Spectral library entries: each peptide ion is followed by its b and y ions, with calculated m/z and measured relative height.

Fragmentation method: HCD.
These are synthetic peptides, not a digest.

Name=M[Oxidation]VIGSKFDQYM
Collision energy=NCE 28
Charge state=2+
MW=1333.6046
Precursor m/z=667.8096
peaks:
150.058 [312] y1
247.111 [999] b2
313.122 [413] y2
360.195 [668] b3
417.217 [33] b4
441.180 [16] y3
447.723 [25] b8++
504.249 [43] b5
511.752 [84] b9++
593.284 [31] b10++
632.344 [23] b6
703.276 [23] y5
779.412 [34] b7
831.371 [62] y6
894.439 [121] b8
918.403 [93] y7
975.424 [566] y8
1022.498 [276] b9
1088.508 [588] y9
1185.561 [32] b10
1187.577 [34] y10

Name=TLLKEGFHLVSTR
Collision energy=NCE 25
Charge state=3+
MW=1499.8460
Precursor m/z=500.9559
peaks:
175.119 [91] y1
215.139 [553] b2
276.167 [27] y2
328.223 [78] b3
356.709 [188] y6++
363.199 [164] y3
430.243 [73] y7++
458.754 [114] y8++
462.267 [402] y4
463.758 [314] b8++
520.300 [137] b9++
523.275 [228] y9++
569.835 [144] b10++
587.322 [528] y10++
643.864 [999] y11++
712.410 [82] y6
789.451 [40] b7

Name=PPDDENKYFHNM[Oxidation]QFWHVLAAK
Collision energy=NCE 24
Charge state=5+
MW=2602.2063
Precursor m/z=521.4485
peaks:
104.051 [31] immonium M
147.113 [442] y1
218.150 [142] y2
251.173 [64] y5++
289.187 [192] y3
310.140 [77] b3
319.703 [195] y6++
402.271 [835] y4
415.184 [243] b10+++
425.167 [664] b4
453.198 [260] b11+++
454.233 [287] y11+++
499.919 [92] y12+++
501.340 [767] y5
548.942 [336] y13+++
554.209 [773] b5
603.296 [999] y14+++
622.273 [341] b10++
623.824 [243] y10++
638.398 [273] y6
645.994 [230] y15+++
668.252 [122] b6
680.845 [199] y11++
701.632 [414] b16+++
765.365 [143] y18+++
796.029 [252] b19+++
796.347 [503] b7
803.708 [142] y19+++